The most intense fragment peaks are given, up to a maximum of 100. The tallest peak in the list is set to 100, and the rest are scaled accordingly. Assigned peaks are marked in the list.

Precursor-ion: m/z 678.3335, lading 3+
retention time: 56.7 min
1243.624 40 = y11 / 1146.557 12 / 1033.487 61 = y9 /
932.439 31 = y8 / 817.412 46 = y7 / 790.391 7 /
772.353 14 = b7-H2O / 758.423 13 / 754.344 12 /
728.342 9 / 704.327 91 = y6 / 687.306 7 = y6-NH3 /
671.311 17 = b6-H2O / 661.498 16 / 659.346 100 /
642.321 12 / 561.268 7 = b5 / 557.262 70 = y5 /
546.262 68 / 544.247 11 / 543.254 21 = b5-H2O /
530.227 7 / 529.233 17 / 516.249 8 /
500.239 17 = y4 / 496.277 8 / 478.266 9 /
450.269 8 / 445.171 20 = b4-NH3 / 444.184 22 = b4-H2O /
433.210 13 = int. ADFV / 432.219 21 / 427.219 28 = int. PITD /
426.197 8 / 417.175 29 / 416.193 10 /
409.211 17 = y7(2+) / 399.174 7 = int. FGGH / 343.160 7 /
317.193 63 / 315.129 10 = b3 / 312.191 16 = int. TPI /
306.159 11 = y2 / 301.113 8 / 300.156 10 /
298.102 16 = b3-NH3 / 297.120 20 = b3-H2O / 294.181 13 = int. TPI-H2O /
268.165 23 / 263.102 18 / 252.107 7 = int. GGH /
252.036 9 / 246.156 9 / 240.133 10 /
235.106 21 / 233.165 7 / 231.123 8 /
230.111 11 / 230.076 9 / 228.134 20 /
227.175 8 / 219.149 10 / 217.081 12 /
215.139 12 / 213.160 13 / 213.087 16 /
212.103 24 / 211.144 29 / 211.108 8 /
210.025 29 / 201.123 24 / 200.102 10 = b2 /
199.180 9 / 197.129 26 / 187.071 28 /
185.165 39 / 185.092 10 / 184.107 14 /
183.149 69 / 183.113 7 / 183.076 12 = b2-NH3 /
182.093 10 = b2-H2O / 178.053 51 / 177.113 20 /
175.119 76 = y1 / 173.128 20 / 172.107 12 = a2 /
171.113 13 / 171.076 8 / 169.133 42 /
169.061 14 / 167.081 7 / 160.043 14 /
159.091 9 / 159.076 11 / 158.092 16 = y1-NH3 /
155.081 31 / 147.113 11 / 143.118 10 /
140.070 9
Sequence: QADFVQTPITDIFGGHMR
ID confidence: 99%
Modified residues: none
Formula: C90H137N25O27S
Backbone bonds with an ion: 12 of 17
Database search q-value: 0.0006
Stretches of unproven order: Q1-A2, F4-V5, Q6-T7, P8-I9, G15-H16
Likely interfering peptide: EGLPVALDKHILGFDTGDAVLNDAAR [z=4] - b2 187.071, y2 246.156, b3 300.156, y3 317.193, y4 432.219, b5 496.277, y5 546.262, y6 659.346

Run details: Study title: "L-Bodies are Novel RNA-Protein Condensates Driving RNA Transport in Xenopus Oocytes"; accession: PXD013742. The sample under study is from Xenopus laevis. Recorded for this sample: material: oocyte lysate, cross-linked, size-exclusion void-volume fractions; time: stage II oocyte. Protein cleavage by trypsin. Instrument of acquisition: Q Exactive.